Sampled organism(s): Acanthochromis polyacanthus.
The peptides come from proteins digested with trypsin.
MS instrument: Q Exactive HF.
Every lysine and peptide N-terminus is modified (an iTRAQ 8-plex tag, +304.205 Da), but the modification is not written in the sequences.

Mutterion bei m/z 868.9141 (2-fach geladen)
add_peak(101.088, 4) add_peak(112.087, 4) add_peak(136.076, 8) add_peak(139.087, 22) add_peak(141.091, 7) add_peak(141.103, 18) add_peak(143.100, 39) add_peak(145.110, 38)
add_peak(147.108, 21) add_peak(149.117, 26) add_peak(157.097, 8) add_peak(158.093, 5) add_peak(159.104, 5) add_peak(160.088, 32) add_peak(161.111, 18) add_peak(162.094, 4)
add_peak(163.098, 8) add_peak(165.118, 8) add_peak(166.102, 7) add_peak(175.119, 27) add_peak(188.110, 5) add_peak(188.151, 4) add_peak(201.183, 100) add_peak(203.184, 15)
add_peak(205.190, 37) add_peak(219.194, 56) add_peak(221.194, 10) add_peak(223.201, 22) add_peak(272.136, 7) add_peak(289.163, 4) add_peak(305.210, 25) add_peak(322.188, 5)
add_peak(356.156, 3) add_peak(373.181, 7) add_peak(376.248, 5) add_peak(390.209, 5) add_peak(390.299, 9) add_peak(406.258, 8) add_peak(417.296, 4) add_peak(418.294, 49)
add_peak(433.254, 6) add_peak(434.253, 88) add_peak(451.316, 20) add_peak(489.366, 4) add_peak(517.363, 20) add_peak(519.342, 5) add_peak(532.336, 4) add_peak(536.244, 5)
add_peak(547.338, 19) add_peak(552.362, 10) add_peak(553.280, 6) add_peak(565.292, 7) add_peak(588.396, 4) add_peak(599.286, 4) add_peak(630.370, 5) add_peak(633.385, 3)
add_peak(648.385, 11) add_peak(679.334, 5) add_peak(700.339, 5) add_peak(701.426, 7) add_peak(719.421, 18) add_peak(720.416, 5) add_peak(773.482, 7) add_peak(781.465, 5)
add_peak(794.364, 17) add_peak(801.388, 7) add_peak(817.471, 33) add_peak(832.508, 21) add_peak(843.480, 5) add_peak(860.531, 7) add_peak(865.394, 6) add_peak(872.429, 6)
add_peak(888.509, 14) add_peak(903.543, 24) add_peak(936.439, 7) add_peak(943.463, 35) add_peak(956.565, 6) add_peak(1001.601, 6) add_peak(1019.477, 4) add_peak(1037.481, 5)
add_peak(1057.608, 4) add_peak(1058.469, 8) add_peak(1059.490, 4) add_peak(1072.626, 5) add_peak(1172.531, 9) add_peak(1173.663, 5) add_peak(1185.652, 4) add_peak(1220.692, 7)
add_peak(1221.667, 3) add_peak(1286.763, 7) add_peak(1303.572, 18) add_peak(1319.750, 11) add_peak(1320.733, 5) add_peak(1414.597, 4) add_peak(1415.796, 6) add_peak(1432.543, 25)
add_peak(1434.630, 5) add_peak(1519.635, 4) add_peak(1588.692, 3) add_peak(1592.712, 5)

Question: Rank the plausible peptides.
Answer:
1) EMNDAATFYTNR (99%)

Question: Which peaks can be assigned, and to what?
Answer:
ion	m/z
b1	434.253
y8	943.463
y1	175.119
tag ion	305.210
y11	1303.572
b4	794.364
y10	1172.531
y9	1058.469
immonium Y	136.076
a1	406.258
y3-NH3	373.181
y6	801.388
b2	565.292
b6	936.439
y2-NH3	272.136
b5	865.394
y7	872.429
y4	553.280
b7	1037.481
y3	390.209
y5	700.339
b3	679.334
y1-NH3	158.093
y4-NH3	536.244
y2	289.163
immonium R-NH3	112.087
b7-H2O	1019.477